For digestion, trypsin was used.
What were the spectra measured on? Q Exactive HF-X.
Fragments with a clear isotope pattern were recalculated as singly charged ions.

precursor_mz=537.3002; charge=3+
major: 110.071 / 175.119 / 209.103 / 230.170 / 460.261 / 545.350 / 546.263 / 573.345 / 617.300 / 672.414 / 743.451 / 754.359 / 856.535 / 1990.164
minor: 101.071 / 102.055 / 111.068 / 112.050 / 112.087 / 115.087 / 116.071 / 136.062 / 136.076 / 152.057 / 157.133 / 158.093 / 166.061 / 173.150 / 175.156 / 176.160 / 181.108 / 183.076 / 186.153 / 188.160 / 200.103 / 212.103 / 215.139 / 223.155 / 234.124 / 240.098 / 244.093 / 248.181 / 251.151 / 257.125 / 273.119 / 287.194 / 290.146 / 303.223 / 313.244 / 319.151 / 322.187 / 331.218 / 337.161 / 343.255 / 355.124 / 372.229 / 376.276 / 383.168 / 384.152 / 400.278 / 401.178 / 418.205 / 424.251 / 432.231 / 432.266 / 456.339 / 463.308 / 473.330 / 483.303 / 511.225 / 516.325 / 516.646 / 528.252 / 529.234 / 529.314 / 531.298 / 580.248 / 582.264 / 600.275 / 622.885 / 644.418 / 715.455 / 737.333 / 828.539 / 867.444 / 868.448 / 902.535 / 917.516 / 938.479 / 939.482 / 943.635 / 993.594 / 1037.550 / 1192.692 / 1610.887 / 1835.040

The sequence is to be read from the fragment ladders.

The precursor is at m/z 537.3002, its charge is 3+, and its neutral mass is 1608.879 Da.

In the y series, reading runs from the C-terminus and begins at water plus a proton (19.018):
y1 175.119: +156.101 = R
y2 290.146: +115.027 = D
y3 418.205: +128.059 = Q
y4 546.263: +128.058 = Q
y5 617.300: +71.037 = A
y6 754.359: +137.059 = H
y7 867.444: +113.085 = L/I
y8 938.479: +71.035 = A
y9 1037.550: +99.071 = V
Mass difference, last y ion to MH+: 572.34 = a stretch that the mass alone does not identify

The b ions, taken from the N-terminus, build up from a proton (1.007):
b1 331.218: +330.211 = T with the terminal +229.16
b2 460.261: +129.043 = E
b3 573.345: +113.084 = L/I
b4 672.414: +99.069 = V
b5 743.451: +71.037 = A
b6 856.535: +113.084 = L/I
b7 993.594: +137.059 = H
b9 1192.692: +199.098 = possibly A + Q
From the end of the b ladder to the whole peptide (MH+, less water): 399.18 = a stretch that the mass alone does not identify

The peptide matched here is (tmt)-TEIVALHAQQDR; its mass is calculated as 1608.879 Da. The steps do not tell L from I, so the letters chosen there are not shown by the ladders.

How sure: very strong
Ion assignments: y1 = 175.119; y2 = 290.146; y3 = 418.205; y4 = 546.263; y5 = 617.300; y6 = 754.359; y7 = 867.444; y8 = 938.479; y9 = 1037.550; b1 = 331.218; b2 = 460.261; b3 = 573.345; b4 = 672.414; b5 = 743.451; b6 = 856.535; b7 = 993.594; b9 = 1192.692; y1-NH3 = 158.093; y2-NH3 = 273.119; y3-NH3 = 401.178; y4-H2O = 528.252; y4-NH3 = 529.234; y5-NH3 = 600.275; y6-NH3 = 737.333; a1 = 303.223; a2 = 432.266; a3 = 545.350; a4 = 644.418; a5 = 715.455; a6 = 828.539; p-H2O 3+ = 531.298; internal-HA-CO = 181.108; internal-AQ = 200.103; internal-HA = 209.103; internal-LH-CO = 223.155; internal-QD = 244.093; internal-LH = 251.151; internal-QQ = 257.125; internal-ALH = 322.187; internal-HAQ = 337.161; Imm-Q = 101.071; Imm-E = 102.055; Imm-H = 110.071; Imm-R-NH3 = 112.087; cleaved tag = 230.170; y8 isotope = 939.482